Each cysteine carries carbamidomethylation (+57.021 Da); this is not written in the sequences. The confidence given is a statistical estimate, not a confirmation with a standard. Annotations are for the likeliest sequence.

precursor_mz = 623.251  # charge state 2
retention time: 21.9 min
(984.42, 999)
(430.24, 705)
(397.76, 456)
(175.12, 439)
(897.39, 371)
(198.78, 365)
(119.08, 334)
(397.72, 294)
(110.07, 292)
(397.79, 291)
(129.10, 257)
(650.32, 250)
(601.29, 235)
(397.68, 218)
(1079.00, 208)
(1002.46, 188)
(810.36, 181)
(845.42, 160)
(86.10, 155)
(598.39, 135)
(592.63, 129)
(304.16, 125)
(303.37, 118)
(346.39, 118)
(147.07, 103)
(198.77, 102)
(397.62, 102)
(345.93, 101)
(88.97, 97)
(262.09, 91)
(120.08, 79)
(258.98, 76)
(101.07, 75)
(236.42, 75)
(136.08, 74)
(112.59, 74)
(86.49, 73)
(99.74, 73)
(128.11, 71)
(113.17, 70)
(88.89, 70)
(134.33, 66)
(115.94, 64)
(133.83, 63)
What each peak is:
175.12  y1 +R
430.24  y4 +PSA
650.32  y6 +GY
810.36  y7 +C
897.39  y8 +S
984.42  y9 +S
262.09  b2 +TC
136.08  Y immonium
Top hit: TCSSCGYPSAR
Posterior probability: 99%
Formula: C48H76N16O19S2
Calculated monoisotopic mass: 1244.4914 Da
Explained intensity: 36%
Bonds covered: 6 of 10
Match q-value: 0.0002
Organism: Schistosoma mansoni
Neutral mass: 1244.487 Da

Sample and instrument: Sample species: Schistosoma mansoni. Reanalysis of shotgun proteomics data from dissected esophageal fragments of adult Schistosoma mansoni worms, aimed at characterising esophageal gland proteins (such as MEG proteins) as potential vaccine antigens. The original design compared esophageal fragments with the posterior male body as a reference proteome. Recorded for this sample: material: esophageal fragment of adult worm; time: adult, 45 days after mouse infection. Proteins were cut into peptides with trypsin. Instrument used: Q Exactive HF.